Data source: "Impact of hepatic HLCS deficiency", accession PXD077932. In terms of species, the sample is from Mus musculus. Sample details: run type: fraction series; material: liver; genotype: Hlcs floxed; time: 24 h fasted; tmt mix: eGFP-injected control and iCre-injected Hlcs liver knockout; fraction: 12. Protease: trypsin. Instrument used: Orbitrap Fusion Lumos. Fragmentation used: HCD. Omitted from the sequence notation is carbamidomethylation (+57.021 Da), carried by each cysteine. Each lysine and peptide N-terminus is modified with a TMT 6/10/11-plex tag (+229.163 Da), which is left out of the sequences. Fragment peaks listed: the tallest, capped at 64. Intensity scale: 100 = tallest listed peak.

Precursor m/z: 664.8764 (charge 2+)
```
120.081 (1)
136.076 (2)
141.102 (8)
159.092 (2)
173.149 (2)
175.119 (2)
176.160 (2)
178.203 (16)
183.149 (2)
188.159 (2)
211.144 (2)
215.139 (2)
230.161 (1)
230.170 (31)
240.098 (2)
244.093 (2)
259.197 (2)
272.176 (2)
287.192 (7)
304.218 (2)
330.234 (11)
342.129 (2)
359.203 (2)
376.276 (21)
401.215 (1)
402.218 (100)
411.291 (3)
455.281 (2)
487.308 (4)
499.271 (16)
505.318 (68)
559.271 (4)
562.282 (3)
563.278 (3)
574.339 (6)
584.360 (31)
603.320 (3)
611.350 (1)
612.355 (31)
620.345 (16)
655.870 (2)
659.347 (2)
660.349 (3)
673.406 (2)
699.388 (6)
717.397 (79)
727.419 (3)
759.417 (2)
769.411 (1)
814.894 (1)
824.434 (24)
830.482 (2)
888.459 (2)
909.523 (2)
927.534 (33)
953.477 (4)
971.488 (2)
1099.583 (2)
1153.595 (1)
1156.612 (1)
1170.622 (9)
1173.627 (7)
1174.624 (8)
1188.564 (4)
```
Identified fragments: 183.15 is int. PI-CO; 211.14 is int. PI; 230.17 is intact tag; 259.20 is a1; 287.19 is b1; 342.13 is int. PN(+0.98)E; 359.20 is y4++; 376.28 is y1; 402.22 is b2; 487.31 is y2-H2O; 499.27 is b3; 505.32 is y2; 584.36 is a4; 603.32 is y3-NH3; 612.36 is b4; 620.35 is y3; 655.87 is parent-H2O++; 699.39 is y4-H2O; 717.40 is y4; 824.43 is b6; 830.48 is y5; 909.52 is y6-H2O; 927.53 is y6; 953.48 is b7
Leading candidate: GDPIPN(+0.98)EK (confidence 0.99)
Formula: C53[13C]8H99N11[15N]2O19
Calculated monoisotopic mass: 1327.7389 Da
Precursor mass error: -0.5 ppm
Explained intensity: 79%
Cleavages seen: 7 of 7
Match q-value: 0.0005
Measured neutral mass: 1327.738 Da
Order taken from the database: none